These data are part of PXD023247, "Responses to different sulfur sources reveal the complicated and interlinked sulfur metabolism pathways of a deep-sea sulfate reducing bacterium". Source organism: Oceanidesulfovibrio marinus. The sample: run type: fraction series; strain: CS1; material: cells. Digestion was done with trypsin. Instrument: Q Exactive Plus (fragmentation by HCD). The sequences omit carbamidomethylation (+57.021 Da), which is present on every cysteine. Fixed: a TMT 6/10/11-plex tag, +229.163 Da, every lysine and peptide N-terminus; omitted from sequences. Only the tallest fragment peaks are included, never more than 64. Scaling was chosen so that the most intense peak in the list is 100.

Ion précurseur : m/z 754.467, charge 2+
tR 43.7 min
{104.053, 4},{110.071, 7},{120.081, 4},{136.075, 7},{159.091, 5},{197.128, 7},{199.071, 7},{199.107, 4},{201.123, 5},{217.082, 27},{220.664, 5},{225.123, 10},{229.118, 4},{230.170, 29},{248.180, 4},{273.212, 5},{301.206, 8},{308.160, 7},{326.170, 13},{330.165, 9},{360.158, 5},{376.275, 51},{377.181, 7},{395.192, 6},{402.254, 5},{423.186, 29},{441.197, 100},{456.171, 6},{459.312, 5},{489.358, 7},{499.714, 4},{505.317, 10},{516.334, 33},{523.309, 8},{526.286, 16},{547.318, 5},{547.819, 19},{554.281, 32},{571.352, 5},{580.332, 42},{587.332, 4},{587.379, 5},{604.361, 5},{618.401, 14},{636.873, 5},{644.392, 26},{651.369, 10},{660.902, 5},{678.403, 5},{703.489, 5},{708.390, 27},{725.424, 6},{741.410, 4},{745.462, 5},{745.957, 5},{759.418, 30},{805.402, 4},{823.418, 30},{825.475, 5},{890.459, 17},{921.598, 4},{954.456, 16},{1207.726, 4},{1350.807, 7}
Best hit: ATGQFATLLK
Confidence in the match: 75%
Fragment assignments: 120.081 is immonium F; 230.170 is whole tag; 273.212 is a1; 301.206 is b1; 376.275 is y1; 402.254 is b2; 489.358 is y2; 587.332 is b4; 604.361 is y9^2+; 703.489 is y4; 745.462 is parent-18^2+; 745.957 is parent-17^2+; 921.598 is y6; 1207.726 is y9